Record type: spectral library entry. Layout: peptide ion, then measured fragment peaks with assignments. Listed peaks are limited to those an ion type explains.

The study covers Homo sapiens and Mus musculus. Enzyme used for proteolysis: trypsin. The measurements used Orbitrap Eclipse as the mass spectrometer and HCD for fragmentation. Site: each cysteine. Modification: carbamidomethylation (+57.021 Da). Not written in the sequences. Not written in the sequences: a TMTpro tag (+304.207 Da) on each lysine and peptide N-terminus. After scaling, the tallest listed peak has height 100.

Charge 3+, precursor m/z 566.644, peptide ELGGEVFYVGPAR
[120.081,38] immonium F
[136.076,28] immonium Y
[155.082,4] int(GP)
[158.092,2] y1-NH3
[169.097,2] int(PA)
[175.119,14] y1
[187.071,5] int(GE)
[219.149,4] int(VF-CO)
[226.119,5] int(GPA)
[229.130,2] y2-NH3
[244.093,3] int(GGE)
[247.144,2] int(VF)
[283.144,10] int(FY-CO)
[305.215,5] whole tag
[311.139,4] int(FY)
[326.183,11] y3-NH3
[343.209,8] y3
[383.204,19] y4-NH3
[400.231,50] y4
[406.263,4] a1
[434.258,25] b1
[482.273,4] y5-NH3
[499.299,45] y5
[519.347,2] a2
[529.331,2] b2-H2O
[547.342,14] b2
[604.363,13] b3
[633.390,2] a4
[645.337,3] y6-NH3
[661.385,29] b4
[662.363,42] y6
[762.432,23] a5
[790.427,100] b5
[809.431,41] y7
[861.500,6] a6
[889.495,34] b6
[908.499,6] y8
[1008.569,3] a7
[1036.564,10] b7
Confidence in the match: confident

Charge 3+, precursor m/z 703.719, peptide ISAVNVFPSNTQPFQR
[120.081,25] immonium F
[157.097,4] int(PS-CO)
[175.119,9] y1
[185.092,3] int(PS)
[186.124,4] int(VN-CO)
[214.119,7] int(VN)
[217.134,4] int(FP-CO)
[245.128,4] int(FP)
[281.125,3] int(PSN-H2O)
[286.151,5] y2-NH3
[299.135,4] int(PSN)
[303.178,3] y2
[305.215,6] whole tag
[373.187,6] int(QPF)
[390.304,7] a1
[400.183,4] int(PSNT)
[418.299,21] b1
[433.220,2] y3-NH3
[487.320,5] b2-H2O
[505.331,17] b2
[528.241,5] int(PSNTQ)
[530.273,14] y4-NH3
[537.770,2] y9²⁺
[547.299,29] y4
[548.373,8] a3
[558.357,8] b3-H2O
[576.368,70] b3
[647.441,4] a4
[658.332,3] y5-NH3
[675.358,7] y5
[675.436,50] b4
[761.484,8] a5
[776.405,8] y6
[789.479,95] b5
[860.552,5] a6
[873.422,3] y7-NH3
[888.547,18] b6
[890.447,11] y7
[959.468,3] y8-H2O
[960.453,4] y8-NH3
[977.479,22] y8
[1035.614,3] b7
[1056.521,9] y9-H2O
[1057.507,10] y9-NH3
[1074.532,100] y9
[1221.600,14] y10
[1320.667,2] y11
Confidence in the match: confident

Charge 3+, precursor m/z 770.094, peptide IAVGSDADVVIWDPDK
[159.091,10] immonium W
[187.071,5] int(DA)
[242.077,8] int(GSD-H2O)
[260.087,5] int(GSD)
[302.098,8] int(DAD)
[302.113,4] int(WD)
[305.214,12] whole tag
[331.125,4] int(GSDA)
[332.203,10] y3²⁺
[359.156,6] int(VGSD)
[389.130,5] int(SDAD)
[390.303,8] a1
[418.298,36] b1
[451.320,38] y1
[489.335,47] b2
[560.409,4] a3
[566.347,16] y2
[588.404,58] b3
[645.425,20] b4
[663.400,85] y3
[732.457,11] b5
[778.426,17] y4
[847.484,20] b6
[918.521,8] b7
[964.505,9] y5
[1033.548,100] b8
[1077.589,4] y6
[1104.622,4] a9
[1132.616,23] b9
[1231.684,12] b10
Confidence in the match: confident

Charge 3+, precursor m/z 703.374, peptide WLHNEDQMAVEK
[226.082,6] int(NE-H2O)
[244.093,17] int(NE)
[251.150,8] int(LH)
[252.109,13] int(HN)
[305.214,37] whole tag
[359.120,7] int(NED)
[371.222,36] b3²⁺
[428.243,35] b4²⁺
[451.320,94] y1
[463.299,22] a1
[491.294,80] b1
[492.764,24] b5²⁺
[493.266,26] b5²⁺ M+1
[496.178,14] int(HNED)
[541.769,12] b6-NH3²⁺
[542.267,15] b6-NH3²⁺ M+1
[550.279,58] b6²⁺
[550.780,68] b6²⁺ M+1
[562.352,12] y2-H2O
[576.382,12] a2
[580.363,56] y2
[604.378,100] b2
[605.796,12] b7-NH3²⁺
[606.296,14] b7-NH3²⁺ M+1
[614.307,30] b7²⁺
[679.430,35] y3
[713.442,10] a3
[741.436,26] b3
[750.467,28] y4
[881.506,6] y5
[1099.547,9] b6
[1100.549,10] b6 M+1
Confidence in the match: confident